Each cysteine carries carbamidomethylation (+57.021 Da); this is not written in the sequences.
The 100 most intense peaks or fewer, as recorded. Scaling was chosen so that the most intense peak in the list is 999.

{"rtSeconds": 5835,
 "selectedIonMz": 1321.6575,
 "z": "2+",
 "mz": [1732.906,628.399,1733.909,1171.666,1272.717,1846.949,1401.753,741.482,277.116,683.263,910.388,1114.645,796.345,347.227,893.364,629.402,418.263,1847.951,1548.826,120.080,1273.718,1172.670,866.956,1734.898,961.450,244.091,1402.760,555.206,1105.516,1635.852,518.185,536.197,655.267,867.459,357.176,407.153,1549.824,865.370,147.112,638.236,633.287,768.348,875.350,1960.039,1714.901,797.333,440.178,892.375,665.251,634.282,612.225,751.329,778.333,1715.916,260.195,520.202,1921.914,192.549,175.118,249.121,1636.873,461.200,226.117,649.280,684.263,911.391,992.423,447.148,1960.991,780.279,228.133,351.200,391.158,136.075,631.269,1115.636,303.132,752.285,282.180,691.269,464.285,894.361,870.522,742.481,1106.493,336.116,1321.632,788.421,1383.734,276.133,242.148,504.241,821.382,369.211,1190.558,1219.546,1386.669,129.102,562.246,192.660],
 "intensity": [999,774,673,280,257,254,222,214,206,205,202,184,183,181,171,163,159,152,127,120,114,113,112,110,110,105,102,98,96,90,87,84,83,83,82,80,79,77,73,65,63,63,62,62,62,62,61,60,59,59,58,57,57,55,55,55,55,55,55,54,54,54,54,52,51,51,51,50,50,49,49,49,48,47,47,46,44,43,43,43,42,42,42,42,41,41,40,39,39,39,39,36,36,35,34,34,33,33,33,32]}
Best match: FEYDGALNPSFETGPFELPIASIK
Probability correct: 99%
PTMs: none; Error: +2.0 ppm; Share of listed intensity explained: 80%; Bonds covered: 20 of 23; Protein match: NADH:ubiquinone oxidoreductase intermediate-associated protein 30 domain-containing protein (AXG93_3658s1030, A0A176VM39); Species: Marchantia polymorpha; Observed mass: 2641.300 Da; Order taken from the database: F1-E2, P15-F16, P19-I20
Ion assignments:
m/z 147.112: y1
m/z 260.195: y2
m/z 347.227: y3
m/z 418.263: y4
m/z 628.399: y6
m/z 741.482: y7
m/z 870.522: y8
m/z 1114.645: y10
m/z 1171.666: y11
m/z 1272.717: y12
m/z 1401.753: y13
m/z 1548.826: y14
m/z 1635.852: y15
m/z 1732.906: y16
m/z 866.956: y16++
m/z 1846.949: y17
m/z 1960.039: y18
m/z 277.116: b2
m/z 440.178: b3
m/z 555.206: b4
m/z 612.225: b5
m/z 683.263: b6
m/z 796.345: b7
m/z 910.388: b8
m/z 129.102: y1-H2O
m/z 1383.734: y13-H2O
m/z 1714.901: y16-H2O
m/z 665.251: b6-H2O
m/z 778.333: b7-H2O
m/z 892.375: b8-H2O
m/z 893.364: b8-NH3
m/z 249.121: a2
m/z 655.267: a6
m/z 768.348: a7
m/z 228.133: internal LN
m/z 242.148: internal GAL
m/z 244.091: internal DGA
m/z 282.180: internal PIA
m/z 336.116: internal YDG
m/z 357.176: internal DGAL
m/z 369.211: internal PIAS
m/z 407.153: internal YDGA
m/z 461.200: internal PSFE
m/z 562.246: internal PSFET
m/z 120.080: immonium F
m/z 136.075: immonium Y
m/z 629.402: y6 isotope
m/z 684.263: b6 isotope
m/z 742.481: y7 isotope
m/z 867.459: y16++ isotope
m/z 894.361: b8-NH3 isotope
m/z 911.391: b8 isotope
m/z 1172.670: y11 isotope
m/z 1273.718: y12 isotope
m/z 1402.760: y13 isotope
m/z 1549.824: y14 isotope
m/z 1715.916: y16-H2O isotope
m/z 1733.909: y16 isotope
m/z 1734.898: y16 2nd isotope
m/z 1847.951: y17 isotope

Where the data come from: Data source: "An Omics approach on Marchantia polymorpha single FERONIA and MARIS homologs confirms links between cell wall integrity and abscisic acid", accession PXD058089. This sample is of Marchantia polymorpha origin. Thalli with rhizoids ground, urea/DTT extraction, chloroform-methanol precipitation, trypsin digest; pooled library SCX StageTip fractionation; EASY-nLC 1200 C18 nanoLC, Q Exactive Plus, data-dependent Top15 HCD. Recorded for this sample: run type: fraction series; material: thallus with rhizoids; pooled conditions: Tak-1, Tak-2, Mpfer-1, Mpmri-1; extract: strong cation exchange fractionation; fraction: SCX fraction 7. Digestion: trypsin. The mass spectrometer used was Q Exactive Plus, with HCD as the fragmentation method.